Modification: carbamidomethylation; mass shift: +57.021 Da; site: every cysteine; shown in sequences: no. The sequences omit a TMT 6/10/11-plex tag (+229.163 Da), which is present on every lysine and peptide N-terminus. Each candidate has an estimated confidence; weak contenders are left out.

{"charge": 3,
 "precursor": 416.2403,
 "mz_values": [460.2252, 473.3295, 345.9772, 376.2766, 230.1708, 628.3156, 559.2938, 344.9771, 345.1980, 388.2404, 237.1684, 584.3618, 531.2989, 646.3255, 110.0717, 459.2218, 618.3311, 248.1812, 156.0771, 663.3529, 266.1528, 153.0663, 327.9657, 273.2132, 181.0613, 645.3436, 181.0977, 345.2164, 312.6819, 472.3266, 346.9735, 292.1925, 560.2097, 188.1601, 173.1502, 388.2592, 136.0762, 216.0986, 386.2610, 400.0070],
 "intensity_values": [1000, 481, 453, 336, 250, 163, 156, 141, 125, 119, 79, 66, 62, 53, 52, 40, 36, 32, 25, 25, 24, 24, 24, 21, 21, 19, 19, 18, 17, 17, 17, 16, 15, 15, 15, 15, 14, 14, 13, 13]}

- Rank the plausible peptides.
  DN[+0.9840]VSQPK
Certainty: firm

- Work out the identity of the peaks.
  216.0986 [internal SQ] | 230.1708 [intact tag] | 237.1684 [y2^2] | 345.1980 [b1] | 376.2766 [y1] | 460.2252 [b2] | 473.3295 [y2] | 531.2989 [a3] | 559.2938 [b3] | 584.3618 [y3-NH3] | 618.3311 [a4] | 628.3156 [b4-H2O] | 646.3255 [b4]

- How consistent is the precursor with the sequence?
  By calculation the m/z is 416.2396, which means an error of +1.6 ppm.

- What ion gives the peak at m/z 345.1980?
  Assignment for m/z 345.1980: b1, i.e. the first residue (D), charge 1+.

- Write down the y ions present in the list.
  y1 and y2.

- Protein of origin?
  Metal cation symporter ZIP14 (Slc39a14, Q75N73), residues 74 to 80.